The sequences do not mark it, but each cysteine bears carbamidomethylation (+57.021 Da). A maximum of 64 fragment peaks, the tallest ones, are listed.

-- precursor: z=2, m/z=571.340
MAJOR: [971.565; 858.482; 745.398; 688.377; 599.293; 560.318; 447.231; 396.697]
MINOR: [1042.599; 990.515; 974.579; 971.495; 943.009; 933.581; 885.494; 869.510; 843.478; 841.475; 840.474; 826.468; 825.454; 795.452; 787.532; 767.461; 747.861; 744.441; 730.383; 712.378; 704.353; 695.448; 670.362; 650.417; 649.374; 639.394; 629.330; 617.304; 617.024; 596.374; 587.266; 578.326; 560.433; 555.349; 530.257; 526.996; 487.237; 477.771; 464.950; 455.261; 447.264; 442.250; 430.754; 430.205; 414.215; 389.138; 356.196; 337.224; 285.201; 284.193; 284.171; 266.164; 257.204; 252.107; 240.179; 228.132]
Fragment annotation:
mz,ion
858.482,y7
745.398,y6
971.565,y8
560.318,y4
447.231,y3
688.377,y5
841.475,b8-17
1042.599,y9
477.771,y8-17(2+)
695.448,b7
284.171,y2
430.205,y3-17
284.193,b3
414.215,internal-LYH
Suggested sequence: VAILGQLYHK (99%)
PTMs: none
Molecular formula: C54H88N14O13
Share of listed intensity explained: 56%
Cleavages seen: 8 of 9
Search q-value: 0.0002
Protein match: Coiled-coil domain-containing protein 97 (Ccdc97, Q9DBT3)
Residues: 93-102
Order not fixed by the main ion series: H9-K10

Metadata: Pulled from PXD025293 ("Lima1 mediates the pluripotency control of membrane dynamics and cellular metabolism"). Species sampled: Mus musculus. The sample: treatment: proximity-dependent biotinylation of Lima1 interactors; extract: anti-biotin antibody enrichment of biotinylated peptides. The sample was digested using trypsin. Note that the instrument was timsTOF Pro. These are deconvoluted peaks, so an ion of higher charge, the precursor included, can appear at its 1+ m/z.